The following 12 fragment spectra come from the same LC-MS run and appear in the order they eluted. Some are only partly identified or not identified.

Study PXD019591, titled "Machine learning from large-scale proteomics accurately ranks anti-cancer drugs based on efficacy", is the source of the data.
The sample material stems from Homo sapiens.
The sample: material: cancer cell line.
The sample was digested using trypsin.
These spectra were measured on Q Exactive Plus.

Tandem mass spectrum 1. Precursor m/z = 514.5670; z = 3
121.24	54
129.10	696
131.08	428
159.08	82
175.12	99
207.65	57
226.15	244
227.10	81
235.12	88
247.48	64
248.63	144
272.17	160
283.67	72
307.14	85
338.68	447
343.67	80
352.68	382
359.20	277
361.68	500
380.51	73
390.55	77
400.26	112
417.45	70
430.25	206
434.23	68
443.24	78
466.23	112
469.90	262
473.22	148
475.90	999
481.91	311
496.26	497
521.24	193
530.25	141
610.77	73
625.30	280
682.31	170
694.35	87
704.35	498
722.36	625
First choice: S[Phospho]PRPGSSAPEHSPR
Probability: 0.55
Runners-up: SPRPGS[Phospho]SAPEHSPR (0.20); SPRPGSS[Phospho]APEHSPR (0.15)
The fragments leave the site open.
Protein match: Serine/threonine-protein kinase ULK1 (ULK1, O75385)
Peak assignments under the best match: 175.12 [y1], 272.17 [y2], 359.20 [y3], 496.26 [y4], 248.63 [y4²⁺], 625.30 [y5], 722.36 [y6], 361.68 [y6²⁺], 704.35 [y6-H2O], 352.68 [y6-H2O²⁺], 481.91 [p-H3PO4³⁺], 131.08 [internal-SA-CO], 159.08 [internal-SA], 227.10 [internal-PE]

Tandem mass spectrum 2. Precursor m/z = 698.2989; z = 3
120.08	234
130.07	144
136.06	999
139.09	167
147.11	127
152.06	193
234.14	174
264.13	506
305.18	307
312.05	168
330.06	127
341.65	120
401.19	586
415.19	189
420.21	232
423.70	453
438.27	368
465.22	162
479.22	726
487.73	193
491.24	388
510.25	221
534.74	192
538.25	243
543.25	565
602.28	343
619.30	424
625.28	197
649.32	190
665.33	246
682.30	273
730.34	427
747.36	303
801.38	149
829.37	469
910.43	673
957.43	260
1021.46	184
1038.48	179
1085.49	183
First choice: S[Phospho]PPHHSGFQQYQQADASK
Probability: 0.98
Intensity explained: 68% | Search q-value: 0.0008 | Protein match: Nonsense-mediated mRNA decay factor SMG7 (SMG7, Q92540)
Peak assignments: 147.11 [y1], 234.14 [y2], 305.18 [y3], 420.21 [y4], 491.24 [y5], 619.30 [y6], 747.36 [y7], 910.43 [y8], 1038.48 [y9], 602.28 [y6-NH3], 730.34 [y7-NH3], 1021.46 [y9-NH3], 264.13 [b3-H3PO4], 401.19 [b4-H3PO4], 538.25 [b5-H3PO4], 625.28 [b6-H3PO4], 682.30 [b7-H3PO4], 341.65 [b7-H3PO4²⁺], 829.37 [b8-H3PO4], 415.19 [b8-H3PO4²⁺], 957.43 [b9-H3PO4], 479.22 [b9-H3PO4²⁺], 1085.49 [b10-H3PO4], 543.25 [b10-H3PO4²⁺], 120.08 [imm(F)]

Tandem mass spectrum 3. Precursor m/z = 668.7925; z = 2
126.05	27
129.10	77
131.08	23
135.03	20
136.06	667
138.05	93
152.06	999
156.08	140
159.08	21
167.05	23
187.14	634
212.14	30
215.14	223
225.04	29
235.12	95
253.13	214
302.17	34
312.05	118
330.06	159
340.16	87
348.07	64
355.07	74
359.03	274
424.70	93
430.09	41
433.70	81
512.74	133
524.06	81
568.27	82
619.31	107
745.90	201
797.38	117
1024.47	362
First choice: TLSAS[Phospho]TQDLSPH
Probability: 0.98
Intensity explained: 41% | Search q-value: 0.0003 | Protein match: Kinesin light chain 3 (KLC3, Q6P597)
Peak assignments: 156.08 [y1], 253.13 [y2], 340.16 [y3], 568.27 [y5], 797.38 [y7], 215.14 [b2], 302.17 [b3], 235.12 [y2-H2O], 433.70 [y8-H3PO4²⁺], 1024.47 [y10-H3PO4], 512.74 [y10-H3PO4²⁺], 187.14 [a2]

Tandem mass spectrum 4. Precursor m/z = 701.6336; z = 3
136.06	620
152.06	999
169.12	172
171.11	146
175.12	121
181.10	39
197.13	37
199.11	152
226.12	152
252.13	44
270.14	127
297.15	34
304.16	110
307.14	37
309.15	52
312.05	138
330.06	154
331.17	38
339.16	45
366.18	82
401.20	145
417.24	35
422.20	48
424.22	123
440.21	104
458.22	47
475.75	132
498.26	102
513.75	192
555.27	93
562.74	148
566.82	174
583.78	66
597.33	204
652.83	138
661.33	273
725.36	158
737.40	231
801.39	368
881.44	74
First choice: TPASTPVS[Phospho]GTPQAS[Phospho]PM[Oxidation]IER
Probability: 0.65
Runners-up: TPASTPVSGT[Phospho]PQAS[Phospho]PM[Oxidation]IER (0.30)
The fragments leave the site open.
Protein match: BAR/IMD domain-containing adapter protein 2-like 1 (BAIAP2L1, Q9UHR4)
Peak assignments under the best match: 175.12 [y1], 304.16 [y2], 417.24 [y3], 661.33 [y5], 331.17 [y5²⁺], 562.74 [y9²⁺], 199.11 [b2], 270.14 [b3], 458.22 [b5], 555.27 [b6], 597.33 [y5-CH4SO], 801.39 [y7-H3PO4], 401.20 [y7-H3PO4²⁺], 513.75 [y9-H3PO4²⁺], 181.10 [b2-H2O], 252.13 [b3-H2O], 339.16 [b4-H2O], 440.21 [b5-H2O], 881.44 [b10-H3PO4], 171.11 [a2], 297.15 [internal-PQA]

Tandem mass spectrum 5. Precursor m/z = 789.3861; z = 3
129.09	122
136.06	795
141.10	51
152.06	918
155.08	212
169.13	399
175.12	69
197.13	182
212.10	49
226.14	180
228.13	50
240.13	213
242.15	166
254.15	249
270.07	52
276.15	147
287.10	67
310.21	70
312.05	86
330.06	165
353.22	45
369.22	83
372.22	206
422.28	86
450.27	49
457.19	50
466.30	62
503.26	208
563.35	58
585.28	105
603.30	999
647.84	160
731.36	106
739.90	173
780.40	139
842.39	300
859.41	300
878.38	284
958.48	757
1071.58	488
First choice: GNDQESSQPVGPVIVQQPTEEK
Probability: 0.90
Intensity explained: 43% | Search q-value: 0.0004 | Protein match: P antigen family member 5 (PAGE5, Q96GU1)
Peak assignments: 276.15 [y2], 603.30 [y5], 731.36 [y6], 859.41 [y7], 958.48 [y8], 1071.58 [y9], 287.10 [b3], 585.28 [y5-H2O], 842.39 [y7-NH3], 270.07 [b3-NH3], 254.15 [internal-PVG], 310.21 [internal-PVI], 353.22 [internal-VGPV], 450.27 [internal-PVGPV], 457.19 [internal-PTEE], 563.35 [internal-PVGPVI]

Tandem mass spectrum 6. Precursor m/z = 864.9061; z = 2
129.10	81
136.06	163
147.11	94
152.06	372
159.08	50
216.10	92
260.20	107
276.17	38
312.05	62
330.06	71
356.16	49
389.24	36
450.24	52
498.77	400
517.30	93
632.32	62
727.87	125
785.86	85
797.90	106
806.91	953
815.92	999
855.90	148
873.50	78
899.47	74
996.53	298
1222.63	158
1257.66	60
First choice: SASQSS[Phospho]LDKLDQELK
Probability: 0.55
Runners-up: SASQS[Phospho]SLDKLDQELK (0.35); SAS[Phospho]QSSLDKLDQELK (0.10)
The fragments leave the site open.
Protein match: C-Jun-amino-terminal kinase-interacting protein 4 (SPAG9, O60271)
Peak assignments under the best match: 147.11 [y1], 260.20 [y2], 389.24 [y3], 517.30 [y4], 632.32 [y5], 873.50 [y7], 785.86 [y13²⁺], 159.08 [b2], 129.10 [y1-H2O], 1257.66 [y11-H3PO4], 356.16 [b4-H2O], 815.92 [p-H3PO4²⁺], 855.90 [p-H2O²⁺]

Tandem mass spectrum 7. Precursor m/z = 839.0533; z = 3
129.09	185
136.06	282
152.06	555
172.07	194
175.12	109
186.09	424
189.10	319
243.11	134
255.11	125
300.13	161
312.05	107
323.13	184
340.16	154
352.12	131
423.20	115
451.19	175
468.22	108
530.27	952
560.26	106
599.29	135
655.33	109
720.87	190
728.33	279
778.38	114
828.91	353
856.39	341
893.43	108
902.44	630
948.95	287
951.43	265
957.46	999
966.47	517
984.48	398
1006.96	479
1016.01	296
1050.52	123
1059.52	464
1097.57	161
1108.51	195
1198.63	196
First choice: GGGQSVQFTDIETLKQES[Phospho]PNGSR
Probability: 0.99
Intensity explained: 58% | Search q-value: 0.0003 | Protein match: Kinesin-like protein KIF23 (KIF23, Q02241)
Peak assignments: 175.12 [y1], 530.27 [y5], 951.43 [y16²⁺], 1108.51 [y19²⁺], 172.07 [b3], 300.13 [b4], 599.29 [y6-H3PO4], 728.33 [y7-H3PO4], 856.39 [y8-H3PO4], 984.48 [y9-H3PO4], 1097.57 [y10-H3PO4], 720.87 [y13-H3PO4²⁺], 778.38 [y14-H3PO4²⁺], 828.91 [y15-H3PO4²⁺], 902.44 [y16-H3PO4²⁺], 966.47 [y17-H3PO4²⁺], 1016.01 [y18-H3PO4²⁺], 1059.52 [y19-H3PO4²⁺], 468.22 [b6-H2O], 186.09 [internal-GQ], 243.11 [internal-GGQ]

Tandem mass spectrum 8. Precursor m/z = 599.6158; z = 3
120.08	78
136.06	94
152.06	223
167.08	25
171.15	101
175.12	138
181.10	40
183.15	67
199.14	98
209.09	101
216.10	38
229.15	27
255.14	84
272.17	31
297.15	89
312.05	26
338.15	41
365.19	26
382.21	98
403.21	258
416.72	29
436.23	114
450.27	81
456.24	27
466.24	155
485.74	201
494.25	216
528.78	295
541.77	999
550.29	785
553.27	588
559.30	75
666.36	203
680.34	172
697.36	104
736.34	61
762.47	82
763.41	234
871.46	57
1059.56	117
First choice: QPAQSQNLS[Phospho]PLSGFSR
Probability: 0.98
Intensity explained: 30% | Protein match: Cingulin (CGN, Q9P2M7)
Peak assignments: 175.12 [y1], 466.24 [y4], 553.27 [y5], 666.36 [y6], 763.41 [y7], 382.21 [y7²⁺], 297.15 [b3], 416.72 [y8-H3PO4²⁺], 1059.56 [y10-H3PO4], 209.09 [b2-NH3], 736.34 [b7-H2O], 120.08 [imm(F)]

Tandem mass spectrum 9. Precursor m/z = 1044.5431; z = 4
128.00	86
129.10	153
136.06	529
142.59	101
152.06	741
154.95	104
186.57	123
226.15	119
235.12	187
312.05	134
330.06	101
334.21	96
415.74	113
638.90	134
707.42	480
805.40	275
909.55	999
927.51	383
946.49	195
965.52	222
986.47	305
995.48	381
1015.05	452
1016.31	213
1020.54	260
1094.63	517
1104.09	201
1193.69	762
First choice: KPGT[Phospho]PLPPPATSPSSPRPLS[Phospho]PVPHVNNVVNAPLSINIPR
Probability: 0.10
Runners-up: KPGT[Phospho]PLPPPATS[Phospho]PSSPRPLSPVPHVNNVVNAPLSINIPR (0.10); KPGT[Phospho]PLPPPATSPSS[Phospho]PRPLSPVPHVNNVVNAPLSINIPR (0.10); KPGTPLPPPATS[Phospho]PSSPRPLS[Phospho]PVPHVNNVVNAPLSINIPR (0.05)
The fragments leave the site open.
Peak assignments under the best match: 909.55 [y8], 1094.63 [y10], 1193.69 [y11], 927.51 [y17²⁺], 226.15 [b2]

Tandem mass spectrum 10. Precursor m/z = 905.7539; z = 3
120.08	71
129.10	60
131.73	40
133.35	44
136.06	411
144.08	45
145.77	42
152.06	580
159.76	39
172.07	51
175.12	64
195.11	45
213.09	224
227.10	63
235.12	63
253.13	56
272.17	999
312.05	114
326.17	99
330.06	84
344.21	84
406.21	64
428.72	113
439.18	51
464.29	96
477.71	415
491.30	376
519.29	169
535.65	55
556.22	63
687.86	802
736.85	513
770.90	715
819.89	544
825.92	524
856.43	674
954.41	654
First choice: ETIQGTGSWGPEPPGPGIPPAYSS[Phospho]PR
Probability: 0.50
Runners-up: ETIQGTGSWGPEPPGPGIPPAYS[Phospho]SPR (0.05)
The fragments leave the site open.
Peak assignments under the best match: 175.12 [y1], 272.17 [y2], 954.41 [y8], 477.71 [y8²⁺], 736.85 [y14²⁺], 856.43 [y8-H3PO4], 428.72 [y8-H3PO4²⁺], 687.86 [y14-H3PO4²⁺], 213.09 [b2-H2O], 326.17 [b3-H2O], 195.11 [internal-PP], 227.10 [internal-PE], 406.21 [internal-PPGPG]

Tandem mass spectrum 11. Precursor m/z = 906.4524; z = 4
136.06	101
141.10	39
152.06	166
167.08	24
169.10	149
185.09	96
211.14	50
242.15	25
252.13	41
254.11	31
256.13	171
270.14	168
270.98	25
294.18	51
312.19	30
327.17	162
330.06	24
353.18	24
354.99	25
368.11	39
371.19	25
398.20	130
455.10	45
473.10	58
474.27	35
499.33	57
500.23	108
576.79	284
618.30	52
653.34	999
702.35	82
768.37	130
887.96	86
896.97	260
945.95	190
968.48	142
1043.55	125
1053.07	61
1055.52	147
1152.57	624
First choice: ESQLAHIKDEPPPLS[Phospho]PAPLTPATPSSLDPFFSR
Probability: 0.45
Runners-up: ES[Phospho]QLAHIKDEPPPLSPAPLTPATPSSLDPFFSR (0.10)
The fragments leave the site open.
Peak assignments under the best match: 653.34 [y5], 768.37 [y6], 968.48 [y8], 1055.52 [y9], 1152.57 [y10], 576.79 [y10²⁺], 945.95 [b17²⁺], 618.30 [y11-H2O²⁺], 702.35 [y13-H2O²⁺], 896.97 [b17-H3PO4²⁺], 141.10 [internal-PA-CO], 167.08 [internal-PS-H2O], 169.10 [internal-PA], 185.09 [internal-PS], 211.14 [internal-PL], 242.15 [internal-QL], 252.13 [internal-TPA-H2O], 270.14 [internal-TPA], 294.18 [internal-PLT-H2O], 312.19 [internal-PLT], 371.19 [internal-TPAT], 500.23 [internal-PSSLD]

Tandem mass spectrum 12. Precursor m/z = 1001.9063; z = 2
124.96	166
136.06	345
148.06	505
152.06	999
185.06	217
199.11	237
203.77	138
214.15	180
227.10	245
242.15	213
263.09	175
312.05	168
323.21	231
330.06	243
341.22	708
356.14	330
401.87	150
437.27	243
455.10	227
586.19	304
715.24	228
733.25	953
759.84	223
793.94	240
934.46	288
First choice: QLVIYEEIS[Phospho]DPEEDDE
Probability: 0.70
Runners-up: QLVIY[Phospho]EEISDPEEDDE (0.20)
The fragments leave the site open.
Peak assignments under the best match: 148.06 [y1], 263.09 [y2], 733.25 [y6], 242.15 [b2], 341.22 [b3], 715.24 [y6-H2O], 323.21 [b3-H2O], 437.27 [b4-NH3], 214.15 [a2], 199.11 [internal-PE-CO], 227.10 [internal-PE], 356.14 [internal-PEE]